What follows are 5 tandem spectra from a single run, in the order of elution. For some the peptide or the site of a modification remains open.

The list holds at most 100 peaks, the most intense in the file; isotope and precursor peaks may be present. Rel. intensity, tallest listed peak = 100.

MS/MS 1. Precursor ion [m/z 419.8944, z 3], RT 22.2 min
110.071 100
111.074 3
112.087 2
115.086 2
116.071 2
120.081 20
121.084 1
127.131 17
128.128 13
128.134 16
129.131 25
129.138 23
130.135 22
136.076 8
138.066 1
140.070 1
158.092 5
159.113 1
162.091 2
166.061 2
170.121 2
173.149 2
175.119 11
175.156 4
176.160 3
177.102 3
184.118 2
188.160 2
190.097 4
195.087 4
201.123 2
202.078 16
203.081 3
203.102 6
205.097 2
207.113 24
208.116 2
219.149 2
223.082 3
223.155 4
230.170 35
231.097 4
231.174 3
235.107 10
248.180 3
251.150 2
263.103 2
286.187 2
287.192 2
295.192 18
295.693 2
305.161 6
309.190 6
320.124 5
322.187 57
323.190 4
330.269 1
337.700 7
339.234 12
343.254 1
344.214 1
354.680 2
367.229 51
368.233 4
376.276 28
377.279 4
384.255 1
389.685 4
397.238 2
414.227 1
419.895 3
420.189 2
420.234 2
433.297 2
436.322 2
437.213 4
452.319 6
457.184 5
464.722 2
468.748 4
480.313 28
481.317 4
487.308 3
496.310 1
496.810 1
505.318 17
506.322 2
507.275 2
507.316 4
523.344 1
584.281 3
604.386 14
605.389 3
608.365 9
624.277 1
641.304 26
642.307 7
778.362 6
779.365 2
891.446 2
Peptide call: (+229.16)-HLHGFDFR (0.99)
Precursor mass error: -0.3 ppm
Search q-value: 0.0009
Precursor neutral mass: 1256.661 Da
Order taken from the database: none
Annotation: y1 175.119, y2 322.187, y3 437.213, y4 584.281, y5 641.304, y6 778.362, y6(2+) 389.685, y7 891.446, b1 367.229, b1(2+) 184.118, b2 480.313, b3(2+) 309.190, b4(2+) 337.700, b6(2+) 468.748, y1-17 158.092, y2-17 305.161, y5-17 624.277, a1 339.234, a2 452.319, precursor(3+) 419.895, internal GF-28 177.102, internal HG 195.087, internal GF 205.097, internal LH-28 223.155, internal FD-28 235.107, internal LH 251.150, internal FD 263.103, internal GFD 320.124, internal HGFD 457.184, immonium H 110.071, immonium R-17 112.087, immonium F 120.081, intact tag 230.170, tag reporter 127.131, tag reporter 128.128, tag reporter 128.134, tag reporter 129.131, tag reporter 129.138, tag reporter 130.135, immonium H 13C 111.074, immonium F 13C 121.084, intact tag 13C 231.174, y2 13C 323.190, b1 13C 368.233, b2 13C 481.317, y5 13C 642.307, y6 13C 779.365

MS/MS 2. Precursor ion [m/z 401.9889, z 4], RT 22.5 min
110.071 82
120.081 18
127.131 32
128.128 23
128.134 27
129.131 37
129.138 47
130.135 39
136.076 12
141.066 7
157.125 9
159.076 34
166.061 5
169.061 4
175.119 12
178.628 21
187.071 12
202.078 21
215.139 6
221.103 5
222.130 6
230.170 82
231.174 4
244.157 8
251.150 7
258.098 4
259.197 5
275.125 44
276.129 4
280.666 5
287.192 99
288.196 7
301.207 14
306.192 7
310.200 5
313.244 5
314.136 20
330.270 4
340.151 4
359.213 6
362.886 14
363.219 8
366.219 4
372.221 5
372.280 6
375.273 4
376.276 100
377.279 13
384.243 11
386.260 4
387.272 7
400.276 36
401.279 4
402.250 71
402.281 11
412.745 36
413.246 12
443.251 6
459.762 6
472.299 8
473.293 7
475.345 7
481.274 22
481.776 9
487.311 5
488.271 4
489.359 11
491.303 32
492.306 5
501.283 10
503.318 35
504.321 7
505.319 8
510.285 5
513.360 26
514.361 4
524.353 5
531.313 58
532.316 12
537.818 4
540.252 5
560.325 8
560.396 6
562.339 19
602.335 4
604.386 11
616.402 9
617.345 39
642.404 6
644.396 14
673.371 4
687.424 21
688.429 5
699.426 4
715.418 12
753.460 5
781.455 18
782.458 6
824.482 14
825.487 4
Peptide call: (+229.16)-GPFIHHT(-18.01)LDK(+229.16) (0.90)
Precursor mass error: +1.5 ppm
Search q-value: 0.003
Protein match: Small ribosomal subunit protein uS19 (rpsS, A0A0N0IVC5)
Precursor neutral mass: 1603.926 Da
Order taken from the database: none
Annotation: y1 376.276, y2 491.303, y3 604.386, y4 687.424, y5 824.482, y5(2+) 412.745, y6(2+) 481.274, y7(2+) 537.818, b1 287.192, b2 384.243, b3 531.313, b4 644.396, b5 781.455, b6(2+) 459.762, b7(2+) 501.283, y2-18 473.293, a1 259.197, a3 503.318, a4 616.402, a5 753.460, internal HT(-18.01) 221.103, internal IH 251.150, internal HH 275.125, immonium H 110.071, immonium F 120.081, intact tag 230.170, tag reporter 127.131, tag reporter 128.128, tag reporter 128.134, tag reporter 129.131, tag reporter 129.138, tag reporter 130.135, intact tag 13C 231.174, internal HH 13C 276.129, b1 13C 288.196, y1 13C 377.279, y5(2+) 13C 413.246, y6(2+) 13C 481.776, y2 13C 492.306, a3 13C 504.321, b3 13C 532.316, y4 13C 688.429, b5 13C 782.458, y5 13C 825.487

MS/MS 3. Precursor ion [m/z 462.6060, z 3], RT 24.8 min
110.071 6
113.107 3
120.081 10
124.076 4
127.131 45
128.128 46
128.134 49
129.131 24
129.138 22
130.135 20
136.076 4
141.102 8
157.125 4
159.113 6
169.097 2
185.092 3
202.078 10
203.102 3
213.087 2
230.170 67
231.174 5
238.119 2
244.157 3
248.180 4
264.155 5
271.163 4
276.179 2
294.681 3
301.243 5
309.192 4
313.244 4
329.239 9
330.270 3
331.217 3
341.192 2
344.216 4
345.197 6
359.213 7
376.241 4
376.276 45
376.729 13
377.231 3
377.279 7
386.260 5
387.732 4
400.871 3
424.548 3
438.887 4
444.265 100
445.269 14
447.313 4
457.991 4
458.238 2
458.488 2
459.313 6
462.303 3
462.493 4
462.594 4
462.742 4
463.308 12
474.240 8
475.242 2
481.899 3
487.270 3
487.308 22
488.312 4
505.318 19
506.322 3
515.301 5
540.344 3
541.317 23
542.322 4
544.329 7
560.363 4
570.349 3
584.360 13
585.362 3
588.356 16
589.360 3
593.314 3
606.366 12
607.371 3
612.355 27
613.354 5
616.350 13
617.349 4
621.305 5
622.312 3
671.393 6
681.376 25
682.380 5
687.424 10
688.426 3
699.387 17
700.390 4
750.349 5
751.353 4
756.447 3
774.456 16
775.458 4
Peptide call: no reliable match
Precursor neutral mass: 1384.796 Da

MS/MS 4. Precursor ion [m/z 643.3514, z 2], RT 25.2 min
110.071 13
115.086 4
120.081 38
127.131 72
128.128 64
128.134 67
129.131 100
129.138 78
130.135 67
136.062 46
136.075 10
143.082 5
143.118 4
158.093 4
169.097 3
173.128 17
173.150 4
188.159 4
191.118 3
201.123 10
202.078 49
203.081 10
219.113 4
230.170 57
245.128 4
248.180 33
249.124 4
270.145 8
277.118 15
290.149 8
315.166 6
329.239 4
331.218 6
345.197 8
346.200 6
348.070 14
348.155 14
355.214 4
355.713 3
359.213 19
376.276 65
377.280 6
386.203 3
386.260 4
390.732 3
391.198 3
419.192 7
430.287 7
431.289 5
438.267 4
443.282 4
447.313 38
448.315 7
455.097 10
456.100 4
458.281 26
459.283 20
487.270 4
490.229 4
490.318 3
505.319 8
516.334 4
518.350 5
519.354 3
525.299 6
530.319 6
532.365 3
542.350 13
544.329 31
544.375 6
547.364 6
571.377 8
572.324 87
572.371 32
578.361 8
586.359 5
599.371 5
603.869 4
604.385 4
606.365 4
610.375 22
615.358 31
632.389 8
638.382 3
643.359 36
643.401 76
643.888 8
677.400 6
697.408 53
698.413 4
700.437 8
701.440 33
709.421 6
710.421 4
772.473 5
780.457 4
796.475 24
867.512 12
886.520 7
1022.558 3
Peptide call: AAFEAVSYAK(+229.16) (0.99)
Precursor mass error: -2.7 ppm
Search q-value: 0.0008
Precursor neutral mass: 1284.688 Da
Order taken from the database: none
Annotation: y1 376.276, y2 447.313, y3 610.375, y4 697.408, y5 796.475, y6 867.512, b2 143.082, b3 290.149, b4 419.192, b5 490.229, y2-17 430.287, a2 115.086, a4 391.198, internal AFE 348.155, immonium F 120.081, immonium Y 136.075, intact tag 230.170, tag reporter 127.131, tag reporter 128.128, tag reporter 128.134, tag reporter 129.131, tag reporter 129.138, tag reporter 130.135, y1 13C 377.280, y2 13C 448.315, y4 13C 698.413

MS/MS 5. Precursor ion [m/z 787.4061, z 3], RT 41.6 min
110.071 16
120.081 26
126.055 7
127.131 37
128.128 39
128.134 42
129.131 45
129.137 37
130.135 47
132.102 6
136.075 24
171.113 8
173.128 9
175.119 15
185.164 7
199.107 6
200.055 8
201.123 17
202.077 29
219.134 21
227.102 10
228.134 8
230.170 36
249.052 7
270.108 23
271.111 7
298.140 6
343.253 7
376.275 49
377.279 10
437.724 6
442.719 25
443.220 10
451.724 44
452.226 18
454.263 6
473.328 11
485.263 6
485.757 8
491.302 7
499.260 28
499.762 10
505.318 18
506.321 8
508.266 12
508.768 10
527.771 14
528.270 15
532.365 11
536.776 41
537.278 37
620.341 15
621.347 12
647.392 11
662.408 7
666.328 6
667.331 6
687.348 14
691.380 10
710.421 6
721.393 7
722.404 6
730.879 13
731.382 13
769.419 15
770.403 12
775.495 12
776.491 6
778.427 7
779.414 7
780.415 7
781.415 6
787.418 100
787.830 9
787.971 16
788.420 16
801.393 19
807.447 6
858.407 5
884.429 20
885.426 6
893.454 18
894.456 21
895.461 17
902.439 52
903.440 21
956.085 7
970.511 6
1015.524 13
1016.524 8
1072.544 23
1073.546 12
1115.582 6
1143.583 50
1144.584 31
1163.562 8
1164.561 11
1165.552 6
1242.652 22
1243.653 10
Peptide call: (+229.16)-IVYGLYADDDDLMN(+0.98)GVK(+229.16) (0.40)
Precursor neutral mass: 2359.196 Da
Annotation: y1 376.275, y3 532.365, y4 647.392, y5 778.427, b1 343.253, b4 662.408, b5 775.495, immonium Y 136.075, intact tag 230.170, tag reporter 127.131, tag reporter 128.128, tag reporter 128.134, tag reporter 129.131, tag reporter 129.137, tag reporter 130.135, y1 13C 377.279

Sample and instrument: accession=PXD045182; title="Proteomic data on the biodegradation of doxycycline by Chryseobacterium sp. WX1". Taxon: Chryseobacterium sp. P567. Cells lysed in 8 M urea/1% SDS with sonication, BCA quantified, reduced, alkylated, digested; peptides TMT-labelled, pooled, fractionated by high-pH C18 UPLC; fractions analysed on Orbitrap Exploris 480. Sample conditions: strain: WX1; material: cells; time: 24 h; medium: doxycycline degradation medium. Proteins were digested with trypsin. Acquired on Orbitrap Exploris 480 with HCD.